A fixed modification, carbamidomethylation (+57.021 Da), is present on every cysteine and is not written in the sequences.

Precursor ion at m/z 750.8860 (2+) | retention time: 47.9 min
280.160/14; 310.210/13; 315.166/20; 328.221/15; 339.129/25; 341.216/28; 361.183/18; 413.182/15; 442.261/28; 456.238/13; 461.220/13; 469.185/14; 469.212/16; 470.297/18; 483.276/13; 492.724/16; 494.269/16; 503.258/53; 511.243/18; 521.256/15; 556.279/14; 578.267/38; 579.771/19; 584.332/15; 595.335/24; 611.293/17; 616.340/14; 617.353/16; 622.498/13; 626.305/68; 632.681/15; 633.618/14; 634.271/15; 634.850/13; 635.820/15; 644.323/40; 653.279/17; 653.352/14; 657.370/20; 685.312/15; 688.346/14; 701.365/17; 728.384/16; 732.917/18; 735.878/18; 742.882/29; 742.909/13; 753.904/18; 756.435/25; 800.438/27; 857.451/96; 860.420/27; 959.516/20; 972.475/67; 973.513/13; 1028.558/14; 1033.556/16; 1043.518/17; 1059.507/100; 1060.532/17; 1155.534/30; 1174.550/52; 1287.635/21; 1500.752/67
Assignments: 1059.507 = y10+, 857.451 = y8+, 626.305 = b6-H2O+, 972.475 = y9+, 503.258 = y4+, 644.323 = b6+, 578.267 = y11-H2O++, 1155.534 = y11-H2O+, 442.261 = b4+, 341.216 = int LLN, 800.438 = y7+, 315.166 = int LNS, 328.221 = b3+, 521.256 = y10-H2O++, 616.340 = y5+, 310.210 = b3-H2O+
Sequences that fit:
1. TLLNSDGPSLFLSH, probability 99%
Mods: none
Calculated monoisotopic mass: 1499.7620 Da
Precursor mass error: -3.0 ppm
Explained intensity: 42%
Bond coverage: 7 of 13
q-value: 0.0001
From protein: Universal stress protein family (CCNA_01519, A0A0H3C898)
Organism: Caulobacter vibrioides
Observed mass: 1499.757 Da
Stretches of unproven order: T1-L3, P8-S9, F11-H14

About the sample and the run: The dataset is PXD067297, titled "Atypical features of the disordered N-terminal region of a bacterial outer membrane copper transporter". Organism of origin: Caulobacter vibrioides NA1000. Experimental condition: strain: NA1000; medium: PYE. The digesting enzyme was trypsin. Instrument used: timsTOF Pro.